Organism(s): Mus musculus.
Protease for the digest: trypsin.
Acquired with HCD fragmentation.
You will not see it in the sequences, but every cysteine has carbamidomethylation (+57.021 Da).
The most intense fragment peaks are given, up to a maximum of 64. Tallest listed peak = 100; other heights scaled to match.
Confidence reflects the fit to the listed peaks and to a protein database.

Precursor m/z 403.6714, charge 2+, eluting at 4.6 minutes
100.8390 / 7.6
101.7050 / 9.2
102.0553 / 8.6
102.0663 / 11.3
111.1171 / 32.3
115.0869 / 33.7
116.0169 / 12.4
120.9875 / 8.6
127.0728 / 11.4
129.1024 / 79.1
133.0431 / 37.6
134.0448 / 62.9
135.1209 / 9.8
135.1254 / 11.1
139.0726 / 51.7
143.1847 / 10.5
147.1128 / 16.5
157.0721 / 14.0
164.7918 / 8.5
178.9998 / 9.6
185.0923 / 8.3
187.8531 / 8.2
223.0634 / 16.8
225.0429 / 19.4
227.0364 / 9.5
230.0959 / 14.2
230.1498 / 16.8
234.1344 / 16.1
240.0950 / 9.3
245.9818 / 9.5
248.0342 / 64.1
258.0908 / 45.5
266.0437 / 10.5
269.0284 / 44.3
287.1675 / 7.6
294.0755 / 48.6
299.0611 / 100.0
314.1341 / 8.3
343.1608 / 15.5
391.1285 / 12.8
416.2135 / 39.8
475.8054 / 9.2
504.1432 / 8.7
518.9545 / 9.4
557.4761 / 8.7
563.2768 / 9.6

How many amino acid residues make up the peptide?
It contains 7 residues.

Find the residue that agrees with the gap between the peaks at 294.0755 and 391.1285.
The two peaks differ by 97.0530; this matches proline (P), residue mass 97.0528.

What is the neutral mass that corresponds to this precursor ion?
It comes to 805.328 Da, via (m/z − 1.00728) × 2.

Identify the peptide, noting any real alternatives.
TKGEPCD
Confidence in the match: 98%

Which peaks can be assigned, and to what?
| m/z | ion |
|---|---|
| 102.0553 | immonium E |
| 133.0431 | immonium C(cam) |
| 134.0448 | y1 |
| 230.1498 | b2 |
| 294.0755 | y2 |
| 391.1285 | y3 |
| 416.2135 | b4 |

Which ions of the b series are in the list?
b2 and b4.

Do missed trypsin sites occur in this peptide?
Yes; the enzyme missed 1, after K2.

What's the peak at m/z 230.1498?
The annotation at m/z 230.1498 is b2, which stands for the first 2 residues (TK), charge 1+.

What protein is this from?
unspecific monooxygenase (Cyp2c65, Q148B1), residues 159 to 165.